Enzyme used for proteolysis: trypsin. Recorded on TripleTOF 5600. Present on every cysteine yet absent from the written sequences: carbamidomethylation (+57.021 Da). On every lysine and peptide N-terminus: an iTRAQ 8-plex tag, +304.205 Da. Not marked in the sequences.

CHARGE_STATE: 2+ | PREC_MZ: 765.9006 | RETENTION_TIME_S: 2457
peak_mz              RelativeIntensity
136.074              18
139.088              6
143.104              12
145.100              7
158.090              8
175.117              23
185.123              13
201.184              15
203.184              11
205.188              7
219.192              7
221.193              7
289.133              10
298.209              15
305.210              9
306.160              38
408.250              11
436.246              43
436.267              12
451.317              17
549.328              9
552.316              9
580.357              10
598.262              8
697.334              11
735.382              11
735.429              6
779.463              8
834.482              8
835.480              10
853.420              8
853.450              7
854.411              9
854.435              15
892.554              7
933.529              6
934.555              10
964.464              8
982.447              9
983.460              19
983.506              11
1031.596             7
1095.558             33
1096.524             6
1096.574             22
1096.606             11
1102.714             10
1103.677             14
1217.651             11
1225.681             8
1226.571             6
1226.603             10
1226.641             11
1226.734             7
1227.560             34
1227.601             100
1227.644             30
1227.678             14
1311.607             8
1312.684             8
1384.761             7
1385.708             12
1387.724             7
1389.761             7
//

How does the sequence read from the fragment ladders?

With a charge of 2+, the precursor at m/z 765.9006 amounts to 1529.787 Da as a neutral molecule.

y ions, from the C-terminus, starting at water plus a proton (19.018):
y1 175.117: +156.099 = R
y2 306.160: +131.043 = M
y4 598.262: +292.102 = a gap, perhaps E + Y
y5 697.334: +99.072 = V
y ion 853.420: +156.086 = a gap, perhaps R, or G + V
y ion 982.447: +129.027 = E
Remaining mass between the last y ion and MH+: 548.35 = a gap, perhaps L/I + M, after taking off the terminal +304.21

We read the b series from the N-terminus, starting from a proton (1.007):
b1 436.246: +435.239 = M with the terminal +304.21
b2 549.328: +113.082 = L/I
b ion 933.529: +384.201 = a gap, left open
b ion 1096.606: +163.077 = Y
The gap from the last b ion to the whole peptide (MH+, less water) is 416.18, which corresponds to a gap, left open

Joining the ladders at b 1096.606 and y 306.160: 129.04 = E

Sequence with mass gaps: MLE[gap 156.086]VYEMR. L = Leu or Ile.

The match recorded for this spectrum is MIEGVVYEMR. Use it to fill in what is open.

GV accounts for the 156.086 gap (calc. 156.090).
The whole peptide comes to 1529.789 Da, against 1529.787 measured.

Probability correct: 99%
Peaks accounted for: {"y1": 175.12, "y2": 306.16, "y4": 598.26, "y5": 697.33, "y7": 853.42, "y8": 982.45, "y9": 1095.56, "b1": 436.25, "b2": 549.33, "b5": 834.48, "b6": 933.53, "b7": 1096.61, "y1-17": 158.09, "y2-17": 289.13, "y8-18": 964.46, "Imm-Y": 136.07, "tag ion": 305.21}